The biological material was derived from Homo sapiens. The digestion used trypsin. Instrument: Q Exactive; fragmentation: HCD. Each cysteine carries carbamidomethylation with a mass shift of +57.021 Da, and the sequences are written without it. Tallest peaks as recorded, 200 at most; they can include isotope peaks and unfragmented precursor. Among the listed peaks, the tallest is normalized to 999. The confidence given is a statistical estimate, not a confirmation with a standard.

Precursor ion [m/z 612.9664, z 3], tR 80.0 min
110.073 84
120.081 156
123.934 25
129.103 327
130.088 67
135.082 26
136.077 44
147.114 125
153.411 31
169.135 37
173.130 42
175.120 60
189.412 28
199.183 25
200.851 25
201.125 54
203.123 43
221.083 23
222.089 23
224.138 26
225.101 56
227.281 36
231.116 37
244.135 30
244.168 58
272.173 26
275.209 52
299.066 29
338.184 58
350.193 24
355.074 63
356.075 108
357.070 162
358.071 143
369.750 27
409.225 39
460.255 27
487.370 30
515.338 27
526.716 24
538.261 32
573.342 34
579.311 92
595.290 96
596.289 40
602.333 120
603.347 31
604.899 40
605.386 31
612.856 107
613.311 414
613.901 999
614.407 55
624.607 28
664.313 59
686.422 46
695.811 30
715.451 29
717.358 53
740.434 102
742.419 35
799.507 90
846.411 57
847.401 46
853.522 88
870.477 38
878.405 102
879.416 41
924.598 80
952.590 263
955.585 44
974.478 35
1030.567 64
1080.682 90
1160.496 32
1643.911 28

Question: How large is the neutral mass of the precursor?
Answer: Taking the proton mass 1.00728 off the m/z and then multiplying by 3 gives 1835.877 Da.

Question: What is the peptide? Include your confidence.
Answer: SHIAEGPADLEDPFNPK (0.99)

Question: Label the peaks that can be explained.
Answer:
- 147.11: y1
- 244.17: y2
- 602.33: y5
- 717.36: y6
- 846.41: y7
- 225.10: b2
- 338.18: b3
- 409.23: b4
- 538.26: b5
- 595.29: b6
- 878.41: b9
- 129.10: y1-H2O
- 130.09: y1-NH3
- 110.07: imm H
- 120.08: imm F
- 596.29: b6 iso1
- 879.42: b9 iso1

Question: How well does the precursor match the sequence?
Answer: The calculated m/z equals 612.9636; accordingly, the error equals +4.6 ppm.

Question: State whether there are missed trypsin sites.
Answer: The peptide contains none.

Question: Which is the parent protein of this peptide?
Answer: Probable ATP-dependent RNA helicase DDX28 (DDX28, Q9NUL7), residues 307 to 323.